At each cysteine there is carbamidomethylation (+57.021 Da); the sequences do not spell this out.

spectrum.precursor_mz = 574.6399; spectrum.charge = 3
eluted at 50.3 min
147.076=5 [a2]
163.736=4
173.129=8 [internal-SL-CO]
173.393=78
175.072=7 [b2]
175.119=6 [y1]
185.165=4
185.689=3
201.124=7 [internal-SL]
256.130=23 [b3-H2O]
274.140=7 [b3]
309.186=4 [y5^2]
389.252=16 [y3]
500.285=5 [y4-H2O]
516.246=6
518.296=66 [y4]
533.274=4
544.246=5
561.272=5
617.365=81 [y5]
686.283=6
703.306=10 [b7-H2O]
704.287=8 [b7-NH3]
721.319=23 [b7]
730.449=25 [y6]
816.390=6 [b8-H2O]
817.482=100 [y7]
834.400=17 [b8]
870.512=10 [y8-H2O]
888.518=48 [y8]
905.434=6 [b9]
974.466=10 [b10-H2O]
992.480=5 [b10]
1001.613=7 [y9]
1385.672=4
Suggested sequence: SSVFADNLASLVETLR - near certain
Modified residues: none
Mass error: -1.0 ppm
Intensity explained: 81%
Bond coverage: 10 of 15
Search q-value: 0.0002
Observed mass: 1720.898 Da

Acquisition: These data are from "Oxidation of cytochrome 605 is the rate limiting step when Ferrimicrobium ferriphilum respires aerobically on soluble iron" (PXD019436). Material from Ferrimicrobium acidiphilum DSM 19497 was analysed. Proteolysis was carried out with trypsin. Instrument: Orbitrap Fusion (fragmentation by HCD).